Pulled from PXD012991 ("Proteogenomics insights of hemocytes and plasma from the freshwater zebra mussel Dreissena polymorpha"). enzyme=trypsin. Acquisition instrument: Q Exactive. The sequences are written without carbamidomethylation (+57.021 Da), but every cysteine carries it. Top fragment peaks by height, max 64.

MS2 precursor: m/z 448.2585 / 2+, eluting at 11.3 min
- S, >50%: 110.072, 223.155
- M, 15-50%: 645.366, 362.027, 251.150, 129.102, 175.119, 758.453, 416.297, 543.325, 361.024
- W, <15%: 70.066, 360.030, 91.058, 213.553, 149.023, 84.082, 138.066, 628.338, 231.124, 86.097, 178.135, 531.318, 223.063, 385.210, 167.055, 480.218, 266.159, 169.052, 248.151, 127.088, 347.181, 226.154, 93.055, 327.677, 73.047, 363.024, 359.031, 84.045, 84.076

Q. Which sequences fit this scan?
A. HINDKLR
Confidence: 99%

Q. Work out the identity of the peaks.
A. imm(K-NH3) = 84.082; imm(L/I) = 86.097; imm(H) = 110.072; y1 = 175.119; a2 = 223.155; b2 = 251.150; b3-H2O = 347.181; y3 = 416.297; b4 = 480.218; y4 = 531.318; y5-NH3 = 628.338; y5 = 645.366; y6 = 758.453

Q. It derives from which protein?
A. Amine oxidase domain-containing protein (DPMN_036976, A0A9D4MCL2), residues 356 to 362.

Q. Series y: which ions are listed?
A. y1, y3, y4, y5 and y6.

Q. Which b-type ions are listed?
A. b2 and b4.